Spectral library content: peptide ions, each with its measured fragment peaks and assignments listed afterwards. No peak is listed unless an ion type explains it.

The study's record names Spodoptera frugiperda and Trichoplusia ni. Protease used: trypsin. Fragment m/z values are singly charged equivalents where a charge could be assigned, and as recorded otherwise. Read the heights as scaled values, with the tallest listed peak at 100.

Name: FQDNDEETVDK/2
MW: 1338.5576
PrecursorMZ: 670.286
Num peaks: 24
120.0811 100 F immonium
129.1025 15 y1-H2O
130.0865 9 y1-NH3
147.1129 17 y1
201.1233 2 internal-TV
216.0982 2 internal-QD-CO
227.0663 3 internal-DE-H2O
230.0772 3 internal-DN
244.0932 3 internal-QD
244.1291 2 y2-H2O
245.0763 3 internal-DE
259.1093 7 b2-NH3
262.1399 16 y2
276.1331 8 b2
361.2048 5 y3
462.2567 6 y4
474.1465 2 internal-DNDE
587.7454 2 y10-H2O^2
591.3030 3 y5
720.3379 4 y6
835.3662 2 y7
949.4120 4 y8
1047.4043 3 y9-NH3
1064.4377 13 y9
Reliability: very strong

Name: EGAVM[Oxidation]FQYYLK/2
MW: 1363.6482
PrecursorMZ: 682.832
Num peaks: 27
120.0810 90 F immonium
129.1024 89 y1-H2O
130.0865 56 y1-NH3
136.0758 61 Y immonium
143.1180 29 internal-AV-CO
147.1129 100 y1
159.0761 7 a2
169.0608 15 b2-H2O
171.1129 14 internal-AV
187.0715 36 b2
228.1344 16 internal-GAV
240.0978 16 b3-H2O
247.1104 9 internal-VM[Oxidation]
258.1072 63 b3
260.1970 36 y2
276.1336 17 internal-FQ
327.1327 11 internal-YY
339.1664 34 b4-H2O
423.1698 17 internal-M[Oxidation]FQ
423.2609 23 y3
439.1982 12 internal-FQY
486.1994 19 b5-H2O
586.3223 28 y4
714.3870 9 y5
861.4526 39 y6
944.4891 47 y7-CH4SO
1008.4870 22 y7
Reliability: very strong

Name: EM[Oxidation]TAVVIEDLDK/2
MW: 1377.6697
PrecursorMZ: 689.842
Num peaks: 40
129.1022 26 y1-H2O
130.0862 15 y1-NH3
145.0970 9 internal-TA-CO
147.1126 35 y1
171.1127 9 internal-AV
171.1489 8 internal-VV-CO
173.0918 15 internal-TA
185.1646 15 internal-VI-CO
199.1438 12 internal-VV
201.1229 8 internal-DL-CO
213.0866 31 b2-CH4SO
213.1593 19 internal-VI
215.1388 8 internal-IE-CO
229.1178 9 internal-DL
243.1332 13 internal-IE
245.0761 9 internal-ED
249.0900 8 a2
254.1488 8 internal-TAV-H2O
259.0745 83 b2-H2O
262.1394 47 y2
270.1807 12 internal-AVV
272.1594 21 internal-TAV
277.0847 40 b2
358.1605 32 internal-IED
360.1214 92 b3-H2O
371.2286 14 internal-TAVV
375.2232 38 y3
378.1320 11 b3
431.1586 70 b4-H2O
457.2290 26 internal-VIED
473.1845 11 internal-EDLD
490.2505 47 y4
530.2269 17 b5-H2O
601.2820 16 y5-H2O
619.2924 47 y5
732.3760 72 y6
831.4442 100 y7
930.5123 57 y8
1001.5482 25 y9
1102.5977 30 y10
Reliability: very strong

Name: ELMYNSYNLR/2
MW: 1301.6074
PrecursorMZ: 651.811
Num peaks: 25
136.0758 66 Y immonium
158.0924 8 y1-NH3
175.1191 41 y1
202.0821 4 internal-NS
215.1391 100 a2
225.1235 15 b2-H2O
228.1344 4 internal-NL
243.1340 52 b2
267.1162 28 internal-MY-CO
278.1135 10 internal-YN
288.2030 8 y2
295.1093 4 internal-MY
356.1646 14 b3-H2O
365.1454 7 internal-YNS
374.1748 4 b3
385.2186 7 y3-NH3
402.2460 10 y3
565.3102 15 y4
635.3158 5 y5-NH3
749.3582 18 y6-NH3
766.3838 72 y6
912.4209 14 y7-NH3
929.4477 72 y7
1043.4640 4 y8-NH3
1060.4879 44 y8
Reliability: very strong